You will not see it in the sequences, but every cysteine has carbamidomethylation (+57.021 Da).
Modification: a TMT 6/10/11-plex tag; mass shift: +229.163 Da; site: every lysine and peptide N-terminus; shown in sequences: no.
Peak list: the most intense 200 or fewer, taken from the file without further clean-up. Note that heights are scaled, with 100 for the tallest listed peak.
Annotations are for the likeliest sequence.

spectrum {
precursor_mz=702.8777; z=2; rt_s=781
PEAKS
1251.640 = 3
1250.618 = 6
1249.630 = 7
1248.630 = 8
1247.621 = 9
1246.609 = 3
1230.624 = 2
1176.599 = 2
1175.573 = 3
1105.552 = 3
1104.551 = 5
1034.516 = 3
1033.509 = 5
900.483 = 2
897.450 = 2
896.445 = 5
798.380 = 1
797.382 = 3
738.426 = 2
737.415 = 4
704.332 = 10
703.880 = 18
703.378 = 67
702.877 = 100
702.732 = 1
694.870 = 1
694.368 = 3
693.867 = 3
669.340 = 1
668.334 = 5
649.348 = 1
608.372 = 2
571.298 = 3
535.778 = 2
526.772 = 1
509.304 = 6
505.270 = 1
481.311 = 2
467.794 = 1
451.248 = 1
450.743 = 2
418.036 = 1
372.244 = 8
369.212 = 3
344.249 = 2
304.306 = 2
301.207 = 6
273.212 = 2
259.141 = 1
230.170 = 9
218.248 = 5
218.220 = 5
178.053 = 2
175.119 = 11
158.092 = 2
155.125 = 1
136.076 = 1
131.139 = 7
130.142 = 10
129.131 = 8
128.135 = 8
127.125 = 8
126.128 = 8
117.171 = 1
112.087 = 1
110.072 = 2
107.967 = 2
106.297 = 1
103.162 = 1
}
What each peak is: Imm-H at 110.072, Imm-R-NH3 at 112.087, reporter ion at 126.128, reporter ion at 127.125, reporter ion at 128.135, reporter ion at 129.131, reporter ion at 130.142, reporter ion at 131.139, Imm-Y at 136.076, y1-NH3 at 158.092, y1 at 175.119, tag ion at 230.170, a1 at 273.212, b1 at 301.207, a2 at 344.249, b5²⁺ at 369.212, b2 at 372.244, b6²⁺ at 450.743, b6²⁺+i at 451.248, a3 at 481.311, y5 at 505.270, b3 at 509.304, b8-H2O²⁺ at 535.778, b9-H2O²⁺ at 571.298, b4 at 608.372, y6 at 668.334, y6+i at 669.340, precursor-H2O²⁺ at 693.867, precursor-NH3²⁺ at 694.368, precursor-NH3²⁺+i at 694.870, precursor²⁺ at 702.877, precursor²⁺+i at 703.378, precursor²⁺+2i at 703.880, b5 at 737.415, y7 at 797.382, y7+i at 798.380, y8 at 896.445, y8+i at 897.450, b6 at 900.483, y9 at 1033.509, y9+i at 1034.516, y10 at 1104.551, y10+i at 1105.552, b10 at 1230.624
Best candidate: AAHVEYSTAAR [confident]
Modifications: only the fixed ones; Molecular formula: C58[13C]4H98N17[15N]O19; Calculated monoisotopic mass: 1403.7360 Da; Precursor mass error: +3.4 ppm; Intensity explained: 82%; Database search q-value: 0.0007; Precursor neutral mass: 1403.741 Da; Specificity: one end was not made by the enzyme

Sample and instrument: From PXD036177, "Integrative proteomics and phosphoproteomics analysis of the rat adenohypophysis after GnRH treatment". Sample: Rattus norvegicus. Sample details: material: adenohypophysis; multiplexed conditions: negative control and GnRH (gonadorelin) treated. The enzyme used for digestion was trypsin. Measured on Q Exactive HF (HCD).